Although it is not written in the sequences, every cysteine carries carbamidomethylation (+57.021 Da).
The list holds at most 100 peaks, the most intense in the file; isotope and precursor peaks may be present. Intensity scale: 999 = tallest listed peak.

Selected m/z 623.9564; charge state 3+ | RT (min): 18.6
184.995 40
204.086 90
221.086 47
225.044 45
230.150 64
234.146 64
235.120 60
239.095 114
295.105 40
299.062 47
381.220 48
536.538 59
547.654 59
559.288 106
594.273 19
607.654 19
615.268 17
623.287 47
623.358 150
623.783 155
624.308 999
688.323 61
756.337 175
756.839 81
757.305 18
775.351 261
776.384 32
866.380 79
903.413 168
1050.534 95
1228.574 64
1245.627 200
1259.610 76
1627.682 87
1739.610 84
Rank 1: TKEPHSDATGASESTHSK
How sure: fairly confident, 90%
Not ruled out: none
Modified residues: none | Calculated mass: 1868.8500 Da | Error: -1.4 ppm | Bond coverage: 7 of 17 | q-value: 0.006 | Neutral mass: 1868.847 Da | Residues whose order the peaks leave open: T1-K2, P4-T9, G10-A11, S14-H16, S17-K18
Peak annotations: 230.150 = b2+; 234.146 = y2+; 559.288 = y5+; 688.323 = y6+; 756.337 = y15++; 756.839 = y15++ iso1; 775.351 = y7+; 903.413 = y9+

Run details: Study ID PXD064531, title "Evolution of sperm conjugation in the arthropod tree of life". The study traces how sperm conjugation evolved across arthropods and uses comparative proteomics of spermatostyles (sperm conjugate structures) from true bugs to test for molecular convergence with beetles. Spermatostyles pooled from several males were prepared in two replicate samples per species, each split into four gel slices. Sample details: organism: Cuerna striata; material: spermatostyles (pooled from several males); extract: SDS-PAGE gel slice, in-gel tryptic digest; fraction: gel slice 2. The proteins were cleaved with trypsin. Instrument: Orbitrap Fusion Lumos.